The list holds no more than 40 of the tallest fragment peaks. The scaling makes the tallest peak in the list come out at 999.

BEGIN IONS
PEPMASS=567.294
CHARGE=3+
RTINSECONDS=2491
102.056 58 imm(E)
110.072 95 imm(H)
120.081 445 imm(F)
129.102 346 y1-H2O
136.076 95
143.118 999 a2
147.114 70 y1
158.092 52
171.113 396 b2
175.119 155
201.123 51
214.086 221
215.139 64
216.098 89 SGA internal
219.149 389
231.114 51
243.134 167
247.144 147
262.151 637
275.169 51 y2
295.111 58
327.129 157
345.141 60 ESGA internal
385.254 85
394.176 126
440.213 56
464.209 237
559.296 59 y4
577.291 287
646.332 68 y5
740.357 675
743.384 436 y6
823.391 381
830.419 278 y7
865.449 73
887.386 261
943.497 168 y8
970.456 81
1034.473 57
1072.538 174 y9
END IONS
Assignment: AVESGALELSPSFHQK
How sure: 0.99
Other contenders: none close
Modified residues: none
Elemental formula: C75H118N20O25
Theoretical neutral mass: 1698.8577 Da
Explained intensity: 45%
Backbone bonds with an ion: 9 of 15
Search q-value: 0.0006
Protein match: Valine--tRNA ligase, mitochondrial (VARS2, Q5ST30)
Neutral mass: 1698.860 Da
Residues the ladder does not order: A1-V2, E3-L7, F13-H14

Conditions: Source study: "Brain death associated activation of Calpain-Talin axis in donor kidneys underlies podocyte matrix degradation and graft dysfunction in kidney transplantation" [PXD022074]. Origin (species): Homo sapiens. Sample conditions: run type: fraction series; material: kidney cortex biopsy, pooled; fraction: gel slice 07. The protein sample was treated with trypsin for digestion. Instrument = Q Exactive HF.